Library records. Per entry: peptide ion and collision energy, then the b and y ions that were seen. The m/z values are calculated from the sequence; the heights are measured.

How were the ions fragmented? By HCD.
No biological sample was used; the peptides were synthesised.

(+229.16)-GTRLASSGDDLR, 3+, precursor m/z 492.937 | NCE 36
175.119 40 y(1)+
272.674 9 b(3)++
288.203 55 y(2)+
388.239 3 b(2)+
403.230 14 y(3)+
480.277 5 b(8)++
518.257 1 y(4)+
537.791 30 b(9)++
575.278 13 y(5)+
595.304 100 b(10)++
595.810 57 y(11)++
651.846 8 b(11)++
662.310 12 y(6)+
749.342 16 y(7)+
820.380 8 y(8)+
933.464 4 y(9)+
1189.601 1 b(10)+

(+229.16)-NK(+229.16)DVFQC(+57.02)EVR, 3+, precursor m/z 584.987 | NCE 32
175.119 26 y(1)+
274.187 62 y(2)+
344.213 3 b(1)+
351.239 5 b(2)++
403.230 1 y(3)+
408.753 85 b(3)++
458.287 22 b(4)++
531.821 17 b(5)++
595.850 25 b(6)++
675.866 22 b(7)++
691.319 5 y(5)+
705.374 5 y(9)++
740.387 100 b(8)++
789.921 23 b(9)++
816.498 2 b(3)+
838.388 11 y(6)+
915.566 1 b(4)+
937.456 29 y(7)+
1052.483 6 y(8)+
1062.635 1 b(5)+
1190.693 2 b(6)+

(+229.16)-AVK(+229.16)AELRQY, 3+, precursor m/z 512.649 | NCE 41
182.081 11 y(1)+
301.207 21 b(1)+
310.140 3 y(2)+
379.270 20 b(3)++
400.276 17 b(2)+
414.789 25 b(4)++
466.241 4 y(3)+
479.310 100 b(5)++
535.852 25 b(6)++
568.835 5 y(7)++
579.325 34 y(4)+
613.903 6 b(7)++
618.369 9 y(8)++
708.367 3 y(5)+
779.405 9 y(6)+
957.613 1 b(5)+
1136.662 1 y(7)+

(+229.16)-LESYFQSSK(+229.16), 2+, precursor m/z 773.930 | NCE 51
343.254 77 b(1)+
376.276 17 y(1)+
463.308 12 y(2)+
472.297 100 b(2)+
550.340 10 y(3)+
559.329 57 b(3)+
678.398 3 y(4)+
722.392 12 b(4)+
825.467 2 y(5)+
869.461 2 b(5)+

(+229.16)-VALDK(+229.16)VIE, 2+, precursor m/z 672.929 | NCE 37
329.239 57 b(1)+
400.276 34 b(2)+
493.326 63 b(5)++
513.360 19 b(3)+
542.860 100 b(6)++
599.402 74 b(7)++
628.387 81 b(4)+
717.471 58 y(4)+
832.498 17 y(5)+
945.582 16 y(6)+
1016.619 43 y(7)+

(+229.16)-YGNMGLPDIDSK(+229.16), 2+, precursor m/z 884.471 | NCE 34
376.276 25 y(1)+
393.234 25 b(1)+
450.255 12 b(2)+
463.308 100 y(2)+
564.298 27 b(3)+
578.335 15 y(3)+
691.419 42 y(4)+
695.338 20 b(4)+
752.360 38 b(5)+
806.446 7 y(5)+
865.444 79 b(6)+
903.498 87 y(6)+
1016.583 8 y(7)+
1073.604 17 y(8)+
1077.524 34 b(8)+
1305.635 45 b(10)+
1375.709 14 y(11)+
1392.667 6 b(11)+

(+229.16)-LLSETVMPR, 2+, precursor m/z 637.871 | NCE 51
175.119 100 y(1)+
272.172 38 y(2)+
343.254 79 b(1)+
403.212 8 y(3)+
456.338 42 b(2)+
502.281 6 y(4)+
543.370 44 b(3)+
603.328 11 y(5)+
672.413 61 b(4)+
773.461 18 b(5)+
819.403 6 y(7)+

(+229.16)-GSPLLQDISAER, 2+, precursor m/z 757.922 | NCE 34
175.119 47 y(1)+
287.192 17 b(1)+
304.162 3 y(2)+
374.224 50 b(2)+
375.199 2 y(3)+
462.231 8 y(4)+
471.276 4 b(3)+
571.314 4 y(10)++
575.315 100 y(5)+
584.361 29 b(4)+
614.830 1 y(11)++
690.342 8 y(6)+
697.445 28 b(5)+
818.400 10 y(7)+
825.503 13 b(6)+
931.484 9 y(8)+
940.530 68 b(7)+
1044.568 4 y(9)+
1053.614 9 b(8)+
1140.646 5 b(9)+
1141.621 32 y(10)+
1211.683 4 b(10)+
1228.653 6 y(11)+
1340.726 12 b(11)+

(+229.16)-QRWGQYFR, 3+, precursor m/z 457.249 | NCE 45
120.081 100 immonium F
175.119 75 y(1)+
257.669 10 b(2)++
322.187 20 y(2)+
350.708 1 b(3)++
358.229 31 b(1)+
379.219 10 b(4)++
443.248 13 b(5)++
485.251 17 y(3)+
506.759 1 y(7)++
514.330 2 b(2)+
524.780 1 b(6)++
598.314 1 b(7)++
613.309 6 y(4)+
670.331 29 y(5)+
757.431 6 b(4)+
856.410 13 y(6)+
885.489 4 b(5)+

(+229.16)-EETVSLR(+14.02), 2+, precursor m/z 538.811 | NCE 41
189.135 100 y(1)+
302.219 6 y(2)+
359.213 20 b(1)+
389.251 5 y(3)+
488.255 21 b(2)+
488.319 3 y(4)+
589.303 32 b(3)+
688.371 20 b(4)+
718.409 9 y(6)+
775.404 24 b(5)+
888.488 2 b(6)+